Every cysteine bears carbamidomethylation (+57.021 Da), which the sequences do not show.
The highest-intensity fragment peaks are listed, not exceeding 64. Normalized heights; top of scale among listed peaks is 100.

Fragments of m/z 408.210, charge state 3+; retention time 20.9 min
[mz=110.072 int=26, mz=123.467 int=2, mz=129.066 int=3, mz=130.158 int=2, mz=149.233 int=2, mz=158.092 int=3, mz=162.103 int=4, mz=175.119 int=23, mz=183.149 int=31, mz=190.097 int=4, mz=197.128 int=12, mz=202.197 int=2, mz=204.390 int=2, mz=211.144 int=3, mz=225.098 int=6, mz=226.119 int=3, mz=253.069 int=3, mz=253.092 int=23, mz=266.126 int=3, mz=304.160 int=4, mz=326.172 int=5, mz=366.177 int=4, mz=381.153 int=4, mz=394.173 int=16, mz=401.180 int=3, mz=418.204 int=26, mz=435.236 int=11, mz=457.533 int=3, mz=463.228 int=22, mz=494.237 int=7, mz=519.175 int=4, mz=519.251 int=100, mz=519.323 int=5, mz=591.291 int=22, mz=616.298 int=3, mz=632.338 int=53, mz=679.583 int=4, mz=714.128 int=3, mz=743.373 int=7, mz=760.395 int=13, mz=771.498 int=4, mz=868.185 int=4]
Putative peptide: PLDHQITNER
Confidence: 99%
Modified residues: none | Chemical formula: C51H83N17O18 | Matched intensity: 82% | Cleavages seen: 8 of 9 | Measured neutral mass: 1221.608 Da | Order not fixed by the main ion series: P1-L2
Peak assignments:
m/z 519.251: y4+
m/z 632.338: y5+
m/z 183.149: a2+
m/z 110.072: imm(H)
m/z 418.204: y3+
m/z 253.092: int DH
m/z 175.119: y1+
m/z 591.291: b5+
m/z 463.228: b4+
m/z 760.395: y6+
m/z 435.236: a4+
m/z 494.237: int LDHQ
m/z 743.373: y6-NH3+
m/z 225.098: int DH-CO
m/z 326.172: b3+
m/z 304.160: y2+
m/z 366.177: int LDH
m/z 381.153: int DHQ
m/z 266.126: int HQ
m/z 211.144: b2+
m/z 401.180: y3-NH3+
m/z 158.092: y1-NH3+

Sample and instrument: Sample from Homo sapiens. Method used for fragmentation: HCD.